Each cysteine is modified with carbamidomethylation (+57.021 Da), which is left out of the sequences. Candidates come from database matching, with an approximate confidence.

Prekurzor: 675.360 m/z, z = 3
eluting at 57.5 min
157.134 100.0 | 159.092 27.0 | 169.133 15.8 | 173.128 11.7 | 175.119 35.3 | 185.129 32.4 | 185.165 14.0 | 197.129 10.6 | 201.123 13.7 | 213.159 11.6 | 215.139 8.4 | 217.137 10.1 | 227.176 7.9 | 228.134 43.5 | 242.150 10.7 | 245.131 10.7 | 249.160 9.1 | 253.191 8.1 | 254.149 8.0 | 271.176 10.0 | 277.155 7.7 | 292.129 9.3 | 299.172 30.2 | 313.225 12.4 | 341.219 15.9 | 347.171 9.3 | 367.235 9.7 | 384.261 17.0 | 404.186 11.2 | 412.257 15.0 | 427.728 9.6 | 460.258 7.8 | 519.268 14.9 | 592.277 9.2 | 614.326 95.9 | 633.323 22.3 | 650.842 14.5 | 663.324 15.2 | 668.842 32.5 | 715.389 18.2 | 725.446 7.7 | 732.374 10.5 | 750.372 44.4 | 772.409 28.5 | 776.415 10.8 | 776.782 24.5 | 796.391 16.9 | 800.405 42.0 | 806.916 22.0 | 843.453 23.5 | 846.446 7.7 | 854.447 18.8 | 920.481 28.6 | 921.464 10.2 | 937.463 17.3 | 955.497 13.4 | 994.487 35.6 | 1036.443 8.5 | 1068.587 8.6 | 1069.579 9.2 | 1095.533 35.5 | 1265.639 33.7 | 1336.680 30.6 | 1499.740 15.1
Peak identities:
175.119 y1 +R
347.171 y3 +GD
404.186 y4 +G
614.326 y6 +PL
800.405 y7 +W
937.463 y8 +H
994.487 y9 +G
1095.533 y10 +T
1265.639 y12 +GL
633.323 y12^2+
1336.680 y13 +A
668.842 y13^2+
1499.740 y14 +Y
750.372 y14^2+
806.916 y15^2+ +L
920.481 y18^2+ +GGL
185.129 b2 +AL
242.150 b3 +G
299.172 b4 +G
412.257 b5 +L
854.447 y16-H2O^2+
157.134 a2
271.176 a4
384.261 a5
197.129 int LT-H2O
215.139 int LT
227.176 int LL
228.134 int LGG
249.160 int LY-CO
277.155 int LY
292.129 int YAG
341.219 int LGGL
159.092 imm W
Proposed sequence: ALGGLLYAGLTGHWPLGGDR [high]
PTMs: none | Share of listed intensity explained: 69% | Backbone bonds with an ion: 15 of 19 | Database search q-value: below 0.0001 | Order not shown by the fragments: A1-L2, G9-L10, P15-L16, G18-D19

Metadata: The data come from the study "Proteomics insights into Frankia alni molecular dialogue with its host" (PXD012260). Sample source (organism): Frankia alni ACN14a. Recorded for this sample: strain: ACN14a. Digestion was done with trypsin. The instrument in this experiment was Q Exactive.